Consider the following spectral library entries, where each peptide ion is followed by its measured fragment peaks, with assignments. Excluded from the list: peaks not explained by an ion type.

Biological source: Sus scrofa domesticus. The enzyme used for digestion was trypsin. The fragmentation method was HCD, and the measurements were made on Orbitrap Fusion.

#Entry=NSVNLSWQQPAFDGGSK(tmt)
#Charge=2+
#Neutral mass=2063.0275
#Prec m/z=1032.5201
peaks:
202.082 [12] = b2
228.134 [9] = int NL
230.170 [73] = cleaved tag
283.140 [11] = b3-H2O
297.155 [6] = int QPA
301.150 [18] = b3
376.275 [24] = y1
415.194 [9] = b4
520.328 [8] = y3
528.277 [9] = b5
577.350 [58] = y4
692.376 [20] = y5
839.447 [18] = y6
910.482 [7] = y7
989.520 [7] = y8-H2O
1007.534 [100] = y8
1118.570 [20] = y9-NH3
Match probability: 99%

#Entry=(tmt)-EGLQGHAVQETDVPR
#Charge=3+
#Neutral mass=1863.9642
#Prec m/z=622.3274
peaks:
110.071 [99] = imm(H)
167.093 [24] = int GH-CO
175.119 [22] = y1
195.087 [6] = int GH
209.103 [6] = int HA
230.170 [30] = cleaved tag
255.145 [20] = y2-NH3
272.171 [26] = y2
359.213 [6] = b1
371.240 [51] = y3
416.234 [12] = b2
426.232 [71] = b6²⁺
461.751 [39] = b7²⁺
501.323 [12] = a3
511.285 [10] = b8²⁺
529.318 [26] = b3
587.314 [16] = y5
629.382 [7] = a4
657.376 [49] = b4
697.368 [6] = b5-NH3
714.397 [100] = b5
716.356 [13] = y6
747.873 [6] = b12²⁺
826.405 [6] = y7-H2O
827.391 [15] = y7-NH3
844.414 [36] = y7
851.454 [6] = b6
943.482 [41] = y8
1014.519 [30] = y9
Match probability: 99%

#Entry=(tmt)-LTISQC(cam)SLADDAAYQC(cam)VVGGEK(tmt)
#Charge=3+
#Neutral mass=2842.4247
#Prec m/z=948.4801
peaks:
136.076 [40] = imm(Y)
230.170 [80] = cleaved tag
292.129 [13] = int YQ
343.254 [14] = b1
373.134 [12] = int ADDA
376.275 [100] = y1
444.299 [11] = b2
557.387 [31] = b3
562.340 [37] = y3
619.361 [85] = y4
644.424 [15] = b4
718.430 [55] = y5
772.474 [17] = b5
817.499 [16] = y6
932.505 [22] = b6
977.527 [19] = y7
1001.525 [10] = b7-H2O
1002.533 [11] = b7-H2O isotope
1019.544 [19] = b7
1105.588 [13] = y8
1132.625 [15] = b8
1203.656 [11] = b9
Match probability: 99%